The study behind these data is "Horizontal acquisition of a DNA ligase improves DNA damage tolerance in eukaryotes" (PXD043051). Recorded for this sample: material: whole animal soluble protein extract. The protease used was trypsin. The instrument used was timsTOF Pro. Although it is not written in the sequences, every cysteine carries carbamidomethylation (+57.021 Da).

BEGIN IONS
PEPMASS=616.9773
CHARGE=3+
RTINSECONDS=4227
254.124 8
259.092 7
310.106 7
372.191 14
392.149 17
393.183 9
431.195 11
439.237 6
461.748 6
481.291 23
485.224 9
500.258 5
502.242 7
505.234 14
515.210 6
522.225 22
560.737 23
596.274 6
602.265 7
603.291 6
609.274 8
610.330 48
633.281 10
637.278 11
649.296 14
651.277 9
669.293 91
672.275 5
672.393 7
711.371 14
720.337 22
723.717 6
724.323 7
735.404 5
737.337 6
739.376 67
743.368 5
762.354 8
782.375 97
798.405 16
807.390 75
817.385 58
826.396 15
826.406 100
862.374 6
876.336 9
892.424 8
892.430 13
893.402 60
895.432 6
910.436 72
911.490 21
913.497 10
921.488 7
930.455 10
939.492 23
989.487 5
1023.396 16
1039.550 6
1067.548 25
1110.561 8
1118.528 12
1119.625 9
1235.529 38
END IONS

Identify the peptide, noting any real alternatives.
NRPIEESLQLFEDMK [99%]

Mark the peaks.
  254.124 b2-17
  259.092 internal EE
  392.149 internal FED
  393.183 y3
  481.291 b4
  505.234 internal LFED
  522.225 y4
  610.330 b5
  651.277 y5-18
  669.293 y5
  739.376 b6
  782.375 y6
  826.406 b7
  892.424 y7-18
  893.402 y7-17
  910.436 y7
  921.488 b8-18
  939.492 b8
  1039.550 a9
  1067.548 b9
  1110.561 y9

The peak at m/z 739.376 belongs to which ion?
The peak at m/z 739.376 is the ion b6, which here means the first 6 residues (NRPIEE), charge 1+.

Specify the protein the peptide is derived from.
glutamine--tRNA ligase (XAT740_LOCUS16948, A0A814M9M8, Adineta ricciae), residues 385 to 399; number of other genes with the same peptide: 10.